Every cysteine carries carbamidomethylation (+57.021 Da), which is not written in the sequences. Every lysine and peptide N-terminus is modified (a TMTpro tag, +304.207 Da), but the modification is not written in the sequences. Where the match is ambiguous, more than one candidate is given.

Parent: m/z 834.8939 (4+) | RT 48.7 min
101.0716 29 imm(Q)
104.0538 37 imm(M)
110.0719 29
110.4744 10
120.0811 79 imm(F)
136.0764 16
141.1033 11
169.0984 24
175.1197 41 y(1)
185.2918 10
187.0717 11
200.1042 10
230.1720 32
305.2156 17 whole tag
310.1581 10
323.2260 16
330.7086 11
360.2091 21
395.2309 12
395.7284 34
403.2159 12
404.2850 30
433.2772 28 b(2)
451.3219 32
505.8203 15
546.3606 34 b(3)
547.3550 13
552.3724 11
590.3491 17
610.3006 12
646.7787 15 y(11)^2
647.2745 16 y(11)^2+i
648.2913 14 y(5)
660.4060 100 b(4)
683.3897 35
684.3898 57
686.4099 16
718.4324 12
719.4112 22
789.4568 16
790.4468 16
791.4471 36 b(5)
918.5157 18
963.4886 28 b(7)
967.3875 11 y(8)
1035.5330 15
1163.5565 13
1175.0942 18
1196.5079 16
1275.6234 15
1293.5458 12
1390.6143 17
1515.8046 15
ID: GAINMGDAFSPAPAGTQGPPPMMGMNMNNR
Probability correct: 90%
Molecular formula: C133[13C]7H223N39[15N]2O43S5; Calculated monoisotopic mass: 3335.5303 Da; Precursor mass error: +4.9 ppm; Bonds covered: 9 of 29; From protein: Paraspeckle component 1 (Pspc1, Q8R326); Protein positions: 400-429

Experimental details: Source organism: Mus musculus. Protease used: trypsin. The mass spectrometer used for acquisition was Orbitrap Fusion Lumos.